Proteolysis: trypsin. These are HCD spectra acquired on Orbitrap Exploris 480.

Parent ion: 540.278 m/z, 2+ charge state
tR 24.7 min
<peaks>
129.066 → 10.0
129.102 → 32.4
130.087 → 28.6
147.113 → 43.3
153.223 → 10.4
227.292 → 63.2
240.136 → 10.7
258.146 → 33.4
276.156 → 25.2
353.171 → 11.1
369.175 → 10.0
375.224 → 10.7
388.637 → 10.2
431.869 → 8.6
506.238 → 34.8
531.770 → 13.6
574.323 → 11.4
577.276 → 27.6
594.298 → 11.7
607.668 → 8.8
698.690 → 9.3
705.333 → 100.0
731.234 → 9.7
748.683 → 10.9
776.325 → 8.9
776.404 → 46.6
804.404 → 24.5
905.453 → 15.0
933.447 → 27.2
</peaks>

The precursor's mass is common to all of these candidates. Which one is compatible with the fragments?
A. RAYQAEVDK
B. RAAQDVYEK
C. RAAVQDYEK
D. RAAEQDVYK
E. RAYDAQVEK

E, namely RAYDAQVEK. Counting the matched b and y ions gives 2 for A, 4 for B, 4 for C, 2 for D and 10 for E.

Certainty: 99%
Peak identities: 147.113 = y1, 276.156 = y2, 375.224 = y3, 574.323 = y5, 506.238 = b4, 577.276 = b5, 705.333 = b6, 353.171 = b6^2+, 804.404 = b7, 933.447 = b8, 129.102 = y1-H2O, 130.087 = y1-NH3, 258.146 = y2-H2O, 776.404 = a7, 905.453 = a8, 531.770 = p-NH3^2+